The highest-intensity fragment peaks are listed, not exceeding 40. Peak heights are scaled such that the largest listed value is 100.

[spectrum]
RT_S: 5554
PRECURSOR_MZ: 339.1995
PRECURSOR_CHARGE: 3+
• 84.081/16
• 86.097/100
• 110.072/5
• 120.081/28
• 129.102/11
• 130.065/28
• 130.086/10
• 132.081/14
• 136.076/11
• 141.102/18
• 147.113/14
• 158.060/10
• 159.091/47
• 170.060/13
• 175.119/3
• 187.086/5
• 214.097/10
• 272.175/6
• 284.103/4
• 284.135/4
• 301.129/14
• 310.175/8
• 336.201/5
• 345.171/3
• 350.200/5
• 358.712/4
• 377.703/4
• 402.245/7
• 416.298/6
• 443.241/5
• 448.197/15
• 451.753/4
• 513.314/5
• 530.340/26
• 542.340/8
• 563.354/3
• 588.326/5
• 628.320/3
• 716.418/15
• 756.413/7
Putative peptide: LWWNLRK
Assignment confidence: 70%
Next best: IWWNLRK, probability 30%
These differ only by I and L, which have the same mass.
Measured neutral mass: 1014.577 Da
Identified fragments (first sequence):
84.081  imm K-NH3
86.097  imm L/I
129.102  y1-H2O
130.086  y1-NH3
147.113  y1
159.091  imm W
272.175  a2
301.129  internal-WN
350.200  y5-NH3(2+)
358.712  y5(2+)
416.298  y3
443.241  y6-NH3(2+)
451.753  y6(2+)
513.314  y4-NH3
530.340  y4
716.418  y5

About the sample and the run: Species: Mus musculus. Sample details: genotype: wild type. The proteins were cleaved with trypsin. Fragmentation: HCD; instrument: Q Exactive Plus.